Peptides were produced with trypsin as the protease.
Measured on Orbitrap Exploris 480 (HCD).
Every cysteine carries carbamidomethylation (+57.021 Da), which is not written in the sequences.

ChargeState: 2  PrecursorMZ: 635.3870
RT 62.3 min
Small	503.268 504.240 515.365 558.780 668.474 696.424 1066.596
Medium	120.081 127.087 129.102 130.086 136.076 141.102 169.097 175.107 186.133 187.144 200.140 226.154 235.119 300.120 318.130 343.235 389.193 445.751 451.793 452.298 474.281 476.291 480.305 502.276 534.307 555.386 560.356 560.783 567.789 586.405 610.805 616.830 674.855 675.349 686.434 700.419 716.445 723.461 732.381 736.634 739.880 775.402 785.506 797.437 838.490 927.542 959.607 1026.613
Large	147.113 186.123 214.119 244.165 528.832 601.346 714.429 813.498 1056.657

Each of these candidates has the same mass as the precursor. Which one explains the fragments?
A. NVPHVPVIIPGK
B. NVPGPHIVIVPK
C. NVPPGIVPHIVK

NVPGPHIVIVPK (B). Matching the b and y ions to the spectrum gives 6 for A, 13 for B and 6 for C.

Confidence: 0.99
What each peak is:
129.10: y1-H2O+
130.09: y1-NH3+
147.11: y1+
186.12: a2+
214.12: b2+
226.15: y2-H2O+
235.12: int(PH)
244.17: y2+
343.24: y3+
389.19: int(PGPH)
451.79: y8++
452.30: y8++ M+1
480.31: y9++
502.28: int(PGPHI)
528.83: y10++
555.39: y5+
560.36: int(PHIVI)
601.35: int(PGPHIV)
668.47: y6+
797.44: b8-NH3+
927.54: b9+
959.61: y9+
1026.61: b10+
1056.66: y10+